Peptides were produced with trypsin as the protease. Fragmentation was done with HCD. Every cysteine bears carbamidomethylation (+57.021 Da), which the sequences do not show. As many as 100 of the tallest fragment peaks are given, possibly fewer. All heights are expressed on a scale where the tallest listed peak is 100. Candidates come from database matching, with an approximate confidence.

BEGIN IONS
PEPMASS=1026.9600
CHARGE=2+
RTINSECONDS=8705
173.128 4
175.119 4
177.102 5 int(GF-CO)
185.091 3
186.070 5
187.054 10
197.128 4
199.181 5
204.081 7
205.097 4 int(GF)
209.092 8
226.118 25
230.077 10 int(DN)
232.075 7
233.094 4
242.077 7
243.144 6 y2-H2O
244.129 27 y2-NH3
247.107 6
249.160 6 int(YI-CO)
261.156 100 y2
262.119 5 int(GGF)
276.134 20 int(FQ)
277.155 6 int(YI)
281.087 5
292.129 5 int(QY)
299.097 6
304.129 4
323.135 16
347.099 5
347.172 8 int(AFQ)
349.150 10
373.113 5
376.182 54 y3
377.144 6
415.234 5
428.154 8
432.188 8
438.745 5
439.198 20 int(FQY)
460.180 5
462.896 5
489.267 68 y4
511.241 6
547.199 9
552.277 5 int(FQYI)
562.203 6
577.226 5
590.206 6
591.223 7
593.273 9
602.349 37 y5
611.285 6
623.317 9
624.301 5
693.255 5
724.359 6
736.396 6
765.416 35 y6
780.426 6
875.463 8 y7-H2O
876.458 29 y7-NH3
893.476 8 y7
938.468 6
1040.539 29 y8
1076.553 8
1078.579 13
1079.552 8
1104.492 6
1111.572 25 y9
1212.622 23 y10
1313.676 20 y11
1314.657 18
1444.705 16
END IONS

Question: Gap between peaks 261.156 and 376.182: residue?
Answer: gap=115.026; residue=aspartate (D); residue mass=115.027

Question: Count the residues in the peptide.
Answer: Length: 18 residues.

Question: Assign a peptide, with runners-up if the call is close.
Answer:
  GCNGGFM(ox)TTAFQYIIDNK (99%)

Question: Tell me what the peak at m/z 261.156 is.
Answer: m/z 261.156 is identified as y2, representing the last 2 residues (NK), charge 1+.

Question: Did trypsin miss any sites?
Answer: None.

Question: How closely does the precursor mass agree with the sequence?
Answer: Calculated m/z: 1026.9613; error: -1.3 ppm.

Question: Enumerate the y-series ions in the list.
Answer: y2, y3, y4, y5, y6, y7, y8, y9, y10 and y11.